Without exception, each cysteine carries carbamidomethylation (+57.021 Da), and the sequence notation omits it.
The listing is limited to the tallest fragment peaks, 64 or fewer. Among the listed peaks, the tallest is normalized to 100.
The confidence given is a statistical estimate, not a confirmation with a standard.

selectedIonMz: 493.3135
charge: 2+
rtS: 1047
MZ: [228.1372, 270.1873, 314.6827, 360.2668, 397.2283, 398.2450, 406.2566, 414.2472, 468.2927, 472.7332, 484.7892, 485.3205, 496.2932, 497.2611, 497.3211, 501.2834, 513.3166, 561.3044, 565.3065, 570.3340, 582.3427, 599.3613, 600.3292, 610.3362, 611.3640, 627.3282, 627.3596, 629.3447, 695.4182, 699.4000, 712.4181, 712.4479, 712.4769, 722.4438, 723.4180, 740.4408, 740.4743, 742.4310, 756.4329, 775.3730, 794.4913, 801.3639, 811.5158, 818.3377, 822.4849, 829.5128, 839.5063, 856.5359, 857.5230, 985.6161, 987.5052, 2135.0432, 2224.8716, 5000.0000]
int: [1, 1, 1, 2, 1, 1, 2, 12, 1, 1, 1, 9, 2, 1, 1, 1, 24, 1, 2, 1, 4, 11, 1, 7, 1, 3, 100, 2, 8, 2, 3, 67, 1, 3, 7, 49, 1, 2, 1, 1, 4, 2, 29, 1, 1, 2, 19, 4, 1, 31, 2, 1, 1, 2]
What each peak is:
  829.5128 y8
  270.1873 b2 +RL
  414.2472 b4 +SG
  513.3166 b5 +V
  627.3596 b6 +N
  740.4408 b7 +L
  839.5063 b8 +V
  699.4000 y7-17
  811.5158 y8-18
  406.2566 y8-18^2
  496.2932 b5-17
  610.3362 b6-17
  722.4438 b7-18
  723.4180 b7-17
  822.4849 b8-17
  485.3205 a5
  599.3613 a6
  712.4479 a7
  484.7892 prec-17^2
  985.6161 prec
Proposed sequence: RLSGVNLVK (99%)
PTMs: none | Calculated mass: 984.6080 Da | Mass error: +4.5 ppm | Share of listed intensity explained: 86% | Backbone bonds with an ion: 7 of 8 | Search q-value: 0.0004 | Neutral mass: 984.612 Da

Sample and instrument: The biological material was derived from Adineta vaga. Conditions of this sample: material: whole animal soluble protein extract. enzyme=trypsin. What were the spectra measured on? timsTOF Pro.